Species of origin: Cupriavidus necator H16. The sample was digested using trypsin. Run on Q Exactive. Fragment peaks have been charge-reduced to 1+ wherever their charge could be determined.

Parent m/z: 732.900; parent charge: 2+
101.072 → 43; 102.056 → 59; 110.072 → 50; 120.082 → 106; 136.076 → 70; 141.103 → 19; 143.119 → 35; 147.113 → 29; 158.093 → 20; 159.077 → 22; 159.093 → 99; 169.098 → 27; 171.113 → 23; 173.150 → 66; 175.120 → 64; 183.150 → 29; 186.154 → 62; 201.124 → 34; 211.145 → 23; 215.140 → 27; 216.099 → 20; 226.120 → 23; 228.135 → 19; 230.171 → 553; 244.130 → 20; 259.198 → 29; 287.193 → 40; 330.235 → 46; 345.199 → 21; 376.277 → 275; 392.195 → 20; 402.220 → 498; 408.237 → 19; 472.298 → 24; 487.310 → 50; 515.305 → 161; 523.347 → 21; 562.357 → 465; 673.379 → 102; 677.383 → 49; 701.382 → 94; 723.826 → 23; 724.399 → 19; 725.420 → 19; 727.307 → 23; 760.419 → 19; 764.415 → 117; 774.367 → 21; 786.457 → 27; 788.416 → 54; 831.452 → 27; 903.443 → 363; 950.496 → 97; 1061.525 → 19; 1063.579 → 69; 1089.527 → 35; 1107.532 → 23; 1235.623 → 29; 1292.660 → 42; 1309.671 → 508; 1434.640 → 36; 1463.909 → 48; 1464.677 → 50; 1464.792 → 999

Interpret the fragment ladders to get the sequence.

For precursor m/z 732.900 and charge 2+: neutral mass 1463.785 Da.

y-ion ladder, read starting at the C-terminus, from H2O plus a proton (19.018):
y1 376.277: +357.259 = K(+229.16)
y2 562.357: +186.080 = W
y3 677.383: +115.026 = D
y4 764.415: +87.032 = S
y5 950.496: +186.081 = W
y6 1063.579: +113.083 = L/I
Taking the last y ion from MH+ leaves 401.21 = a gap (could be D + G, after taking off the terminal +229.16, in either order)

Stepping through the b ions from the N-terminus, beginning from a proton (1.007):
b1 287.193: +286.186 = G with the terminal +229.16
b2 402.220: +115.027 = D
b3 515.305: +113.085 = L/I
b4 701.382: +186.077 = W
b5 788.416: +87.034 = S
b6 903.443: +115.027 = D
b7 1089.527: +186.084 = W
Going from the last b ion to the whole peptide (MH+ minus water): 357.26 = K(+229.16)

The spectrum matches [+229.1629]-GDIWSDWK[+229.1629], whose calculated mass is 1463.781 Da. The mass differences alone cannot distinguish L from I.

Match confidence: very strong, 99%
Ions assigned: [(159.09, "immonium W"), (230.17, "whole tag"), (259.20, "a1"), (287.19, "b1"), (376.28, "y1"), (402.22, "b2"), (487.31, "a3"), (515.31, "b3"), (562.36, "y2"), (677.38, "y3"), (701.38, "b4"), (760.42, "a5"), (764.42, "y4"), (788.42, "b5"), (903.44, "b6"), (950.50, "y5"), (1061.53, "a7"), (1063.58, "y6"), (1089.53, "b7"), (1464.79, "precursor")]